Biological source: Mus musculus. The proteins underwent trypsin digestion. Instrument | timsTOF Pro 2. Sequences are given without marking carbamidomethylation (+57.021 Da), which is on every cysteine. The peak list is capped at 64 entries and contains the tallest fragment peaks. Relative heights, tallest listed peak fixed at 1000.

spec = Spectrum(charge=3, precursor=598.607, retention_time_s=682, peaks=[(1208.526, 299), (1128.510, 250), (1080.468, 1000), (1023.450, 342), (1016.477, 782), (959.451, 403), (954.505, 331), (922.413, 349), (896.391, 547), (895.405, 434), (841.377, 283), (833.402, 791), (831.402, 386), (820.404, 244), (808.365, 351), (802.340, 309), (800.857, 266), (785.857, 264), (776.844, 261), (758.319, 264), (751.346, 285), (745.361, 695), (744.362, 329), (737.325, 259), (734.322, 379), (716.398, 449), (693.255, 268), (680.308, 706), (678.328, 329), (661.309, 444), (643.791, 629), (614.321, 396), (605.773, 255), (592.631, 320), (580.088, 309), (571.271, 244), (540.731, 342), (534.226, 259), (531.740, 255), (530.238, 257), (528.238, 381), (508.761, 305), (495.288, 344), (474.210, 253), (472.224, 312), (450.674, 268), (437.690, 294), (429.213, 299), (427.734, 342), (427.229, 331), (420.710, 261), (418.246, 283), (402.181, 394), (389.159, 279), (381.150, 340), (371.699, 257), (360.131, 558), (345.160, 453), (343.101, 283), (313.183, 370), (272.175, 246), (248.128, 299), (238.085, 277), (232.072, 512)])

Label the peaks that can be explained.
y3 (418.246), y5 (680.308), y6 (751.346), y7 (808.365), y8 (895.405), y9 (1023.450), y10 (1080.468), y10++ (540.731), y11 (1208.526), y12++ (661.309), y14++ (776.844), b3 (313.183), y6-NH3 (734.322), y7-CH4SO (744.362), y9-CH4SO (959.451), y10-CH4SO (1016.477), y10-H2O++ (531.740), int ACL (345.160), int QAC (360.131), int CLQ (402.181), int LQGQ (427.229)

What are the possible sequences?
  LQACLQGQSGADM(ox)DKR [99%]

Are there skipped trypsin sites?
After K15; 1 in total.

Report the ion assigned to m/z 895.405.
The peak at m/z 895.405 is assigned to y8, which represents the last 8 residues (SGADMDKR), charge 1+.

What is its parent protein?
SH3 domain-binding protein 1 (Sh3bp1, P55194), residues 53 to 68.